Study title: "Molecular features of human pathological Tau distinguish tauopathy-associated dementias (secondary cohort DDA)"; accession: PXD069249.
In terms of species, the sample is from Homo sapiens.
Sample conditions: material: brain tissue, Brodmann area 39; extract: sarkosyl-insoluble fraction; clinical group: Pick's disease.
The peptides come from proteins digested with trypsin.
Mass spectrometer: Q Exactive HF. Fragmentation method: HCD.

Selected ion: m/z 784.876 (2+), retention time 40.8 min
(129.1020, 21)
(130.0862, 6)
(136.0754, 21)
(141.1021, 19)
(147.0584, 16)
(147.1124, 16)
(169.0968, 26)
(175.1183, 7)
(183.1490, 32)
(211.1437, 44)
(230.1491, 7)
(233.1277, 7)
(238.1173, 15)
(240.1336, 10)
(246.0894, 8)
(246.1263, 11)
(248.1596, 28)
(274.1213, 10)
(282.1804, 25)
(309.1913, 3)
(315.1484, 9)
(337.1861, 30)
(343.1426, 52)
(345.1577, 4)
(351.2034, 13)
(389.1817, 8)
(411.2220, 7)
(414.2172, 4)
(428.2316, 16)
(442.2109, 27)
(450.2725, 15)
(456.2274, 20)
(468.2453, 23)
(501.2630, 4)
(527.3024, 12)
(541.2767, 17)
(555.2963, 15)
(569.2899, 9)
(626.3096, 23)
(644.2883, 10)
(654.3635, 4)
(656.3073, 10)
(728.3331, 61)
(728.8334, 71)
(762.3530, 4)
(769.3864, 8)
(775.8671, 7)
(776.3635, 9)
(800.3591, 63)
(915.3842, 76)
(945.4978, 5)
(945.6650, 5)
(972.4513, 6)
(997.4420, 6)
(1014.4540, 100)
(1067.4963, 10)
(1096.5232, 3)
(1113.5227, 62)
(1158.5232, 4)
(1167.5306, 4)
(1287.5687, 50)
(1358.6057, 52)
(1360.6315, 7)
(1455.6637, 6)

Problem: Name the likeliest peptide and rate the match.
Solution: LPAC[Propionamide]VVDC[Propionamide]GTGYTK [99%]

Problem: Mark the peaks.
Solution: 1014.4540: y9; 915.3842: y8; 728.8334: y13 2+ 13C; 800.3591: y7; 1113.5227: y10; 728.3331: y13 2+; 1358.6057: y12; 343.1426: internal PAC[Propionamide]; 1287.5687: y11; 211.1437: b2; 183.1490: a2; 248.1596: y2; 442.2109: internal PAC[Propionamide]V; 169.0968: internal PA; 282.1804: b3; 626.3096: y6; 468.2453: y4; 129.1020: y1-H2O; 136.0754: Y immonium; 456.2274: b4; 141.1021: internal PA-CO; 541.2767: internal PAC[Propionamide]VV; 428.2316: a4; 147.1124: y1; 555.2963: b5; 527.3024: a5; 246.1263: internal C[Propionamide]V-CO; 644.2883: y11 2+; 274.1213: internal C[Propionamide]V; 656.3073: internal PAC[Propionamide]VVD; 569.2899: y5; 776.3635: parent-NH3 2+; 246.0894: internal AC[Propionamide]; 769.3864: b7; 411.2220: y3; 230.1491: y2-H2O; 775.8671: parent-H2O 2+; 130.0862: y1-NH3; 1455.6637: y13; 345.1577: internal AC[Propionamide]V; 654.3635: b6; 1158.5232: b11

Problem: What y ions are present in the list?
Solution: y1, y2, y3, y4, y5, y6, y7, y8, y9, y10, y11, y12 and y13.

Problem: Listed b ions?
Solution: b2, b3, b4, b5, b6, b7 and b11.